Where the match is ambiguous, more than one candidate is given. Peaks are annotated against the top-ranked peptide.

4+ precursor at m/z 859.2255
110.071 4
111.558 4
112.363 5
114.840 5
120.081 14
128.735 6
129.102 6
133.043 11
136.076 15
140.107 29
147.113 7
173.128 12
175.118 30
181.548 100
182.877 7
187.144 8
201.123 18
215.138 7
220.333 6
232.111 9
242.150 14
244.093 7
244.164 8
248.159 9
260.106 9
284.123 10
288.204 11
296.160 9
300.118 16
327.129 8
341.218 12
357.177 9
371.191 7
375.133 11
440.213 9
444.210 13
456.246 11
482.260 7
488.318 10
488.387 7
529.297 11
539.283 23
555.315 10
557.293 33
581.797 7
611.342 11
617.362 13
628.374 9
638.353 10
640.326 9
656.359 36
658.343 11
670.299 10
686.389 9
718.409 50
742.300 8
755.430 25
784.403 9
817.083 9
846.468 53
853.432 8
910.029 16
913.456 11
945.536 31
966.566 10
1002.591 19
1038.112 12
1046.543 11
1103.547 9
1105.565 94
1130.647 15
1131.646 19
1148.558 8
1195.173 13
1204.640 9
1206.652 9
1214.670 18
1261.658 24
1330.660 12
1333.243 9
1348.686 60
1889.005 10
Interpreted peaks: {"201.12": "b2", "1214.67": "y11", "910.03": "y17(2+)", "1130.65": "y22(2+)", "120.08": "imm. F", "444.21": "b4", "173.13": "a2", "658.34": "b6", "1046.54": "b9", "966.57": "y18(2+)", "640.33": "b6-18", "244.16": "y2", "147.11": "y1", "129.10": "y1-18", "110.07": "imm. H"}
Interpretation: LSDQTILFQGAGEAALGIAHLIVMALEKEGLPK
How sure: 85%
Formula: C155H257N39O46S | Theoretical neutral mass: 3432.8691 Da | Precursor mass error: +1.1 ppm | Share of listed intensity explained: 13% | Backbone bonds with an ion: 10 of 32 | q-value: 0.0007 | Source protein: NADP-dependent malic enzyme (ME1, P48163) | Residues: 292-324

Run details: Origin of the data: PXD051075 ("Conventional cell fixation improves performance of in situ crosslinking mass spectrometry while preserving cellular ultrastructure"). Species listed for the study: Escherichia coli and Homo sapiens. Experimental condition: strain: A549; material: cells; treatment: no fixation; dose: 1 mM labeling reagent; time: 30 min labeling; medium: Ham's F-12K with 10% FBS. Protein digestion was performed with trypsin. Instrument used: Orbitrap Eclipse. Fragmentation used: HCD.